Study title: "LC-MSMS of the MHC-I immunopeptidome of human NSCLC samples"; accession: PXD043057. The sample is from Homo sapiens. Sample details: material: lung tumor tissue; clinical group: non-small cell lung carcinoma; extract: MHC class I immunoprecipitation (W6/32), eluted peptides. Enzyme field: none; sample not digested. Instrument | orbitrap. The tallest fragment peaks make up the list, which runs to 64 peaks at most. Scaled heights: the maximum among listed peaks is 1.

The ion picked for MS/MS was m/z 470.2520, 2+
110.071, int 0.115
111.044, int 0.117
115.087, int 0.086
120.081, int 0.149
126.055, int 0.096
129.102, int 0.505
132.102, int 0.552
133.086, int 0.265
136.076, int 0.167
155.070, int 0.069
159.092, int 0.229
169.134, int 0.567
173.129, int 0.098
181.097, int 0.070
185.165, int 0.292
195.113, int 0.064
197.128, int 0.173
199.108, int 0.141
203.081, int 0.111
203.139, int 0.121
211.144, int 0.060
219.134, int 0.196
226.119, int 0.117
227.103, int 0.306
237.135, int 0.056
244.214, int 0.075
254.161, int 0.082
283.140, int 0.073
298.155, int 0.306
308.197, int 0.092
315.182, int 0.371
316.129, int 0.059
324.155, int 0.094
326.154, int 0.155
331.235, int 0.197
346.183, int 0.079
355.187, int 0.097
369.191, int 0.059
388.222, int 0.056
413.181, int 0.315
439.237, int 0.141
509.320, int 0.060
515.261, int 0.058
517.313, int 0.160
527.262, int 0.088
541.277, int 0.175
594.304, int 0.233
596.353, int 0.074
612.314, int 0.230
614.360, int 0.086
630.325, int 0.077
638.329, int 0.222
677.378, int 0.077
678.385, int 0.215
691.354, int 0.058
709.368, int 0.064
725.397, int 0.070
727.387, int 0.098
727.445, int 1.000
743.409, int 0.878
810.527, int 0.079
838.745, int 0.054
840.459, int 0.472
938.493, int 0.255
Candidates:
1) MPPLPQGSL	90%
Modifications: none
Elemental formula: C42H70N10O12S
Monoisotopic mass: 938.4895 Da
Error: -0.1 ppm
Explained intensity: 11%
Backbone bonds with an ion: 4 of 8
Protein's organism: Homo sapiens
Neutral mass: 938.489 Da
Annotation:
- y(1), 132.102
- y(2), 219.134
- a(3), 298.155
- b(3), 326.154
- b(4), 439.237